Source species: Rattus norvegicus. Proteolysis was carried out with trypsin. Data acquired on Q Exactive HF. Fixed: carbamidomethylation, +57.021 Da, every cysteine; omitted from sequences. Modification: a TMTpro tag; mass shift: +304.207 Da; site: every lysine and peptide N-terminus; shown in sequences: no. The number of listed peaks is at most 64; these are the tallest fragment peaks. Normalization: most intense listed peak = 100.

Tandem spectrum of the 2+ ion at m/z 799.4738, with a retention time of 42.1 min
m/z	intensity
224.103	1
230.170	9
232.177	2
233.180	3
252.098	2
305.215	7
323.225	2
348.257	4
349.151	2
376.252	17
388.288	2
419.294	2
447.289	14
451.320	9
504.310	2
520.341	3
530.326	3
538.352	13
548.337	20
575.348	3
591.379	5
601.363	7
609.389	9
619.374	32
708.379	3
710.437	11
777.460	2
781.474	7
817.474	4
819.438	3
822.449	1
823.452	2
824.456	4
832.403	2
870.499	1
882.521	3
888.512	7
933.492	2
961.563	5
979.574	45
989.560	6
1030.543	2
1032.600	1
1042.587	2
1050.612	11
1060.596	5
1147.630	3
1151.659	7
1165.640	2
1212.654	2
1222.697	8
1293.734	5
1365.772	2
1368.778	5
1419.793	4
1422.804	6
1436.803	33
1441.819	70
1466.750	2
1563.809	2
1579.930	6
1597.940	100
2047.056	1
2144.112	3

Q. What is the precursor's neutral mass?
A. Taking the proton mass 1.00728 off the m/z and then multiplying by 2 gives 1596.933 Da.

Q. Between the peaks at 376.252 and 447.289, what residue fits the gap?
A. The match is alanine (A): gap 71.037, residue mass 71.037.

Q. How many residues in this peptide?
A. Residues: 11.

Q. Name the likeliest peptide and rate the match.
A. AATAPTATASK, probability 99%

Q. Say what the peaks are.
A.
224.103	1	n/a
230.170	9	n/a
232.177	2	n/a
233.180	3	n/a
252.098	2	n/a
305.215	7	intact tag
323.225	2	n/a
348.257	4	a1
349.151	2	n/a
376.252	17	b1
388.288	2	n/a
419.294	2	a2
447.289	14	b2
451.320	9	y1
504.310	2	n/a
520.341	3	a3
530.326	3	b3-H2O
538.352	13	y2
548.337	20	b3
575.348	3	n/a
591.379	5	y3-H2O
601.363	7	b4-H2O
609.389	9	y3
619.374	32	b4
708.379	3	n/a
710.437	11	y4
777.460	2	n/a
781.474	7	y5
817.474	4	b6
819.438	3	n/a
822.449	1	n/a
823.452	2	n/a
824.456	4	n/a
832.403	2	n/a
870.499	1	b7-H2O
882.521	3	y6
888.512	7	b7
933.492	2	n/a
961.563	5	y7-H2O
979.574	45	y7
989.560	6	b8
1030.543	2	n/a
1032.600	1	y8-H2O
1042.587	2	b9-H2O
1050.612	11	y8
1060.596	5	b9
1147.630	3	b10
1151.659	7	y9
1165.640	2	n/a
1212.654	2	n/a
1222.697	8	y10
1293.734	5	n/a
1365.772	2	n/a
1368.778	5	n/a
1419.793	4	n/a
1422.804	6	n/a
1436.803	33	n/a
1441.819	70	n/a
1466.750	2	n/a
1563.809	2	n/a
1579.930	6	n/a
1597.940	100	prec
2047.056	1	n/a
2144.112	3	n/a

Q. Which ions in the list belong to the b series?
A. b1, b2, b3, b4, b6, b7, b8, b9 and b10.

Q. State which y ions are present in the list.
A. y1, y2, y3, y4, y5, y6, y7, y8, y9 and y10.

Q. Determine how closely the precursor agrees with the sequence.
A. m/z (calc) = 799.4739; error = -0.1 ppm.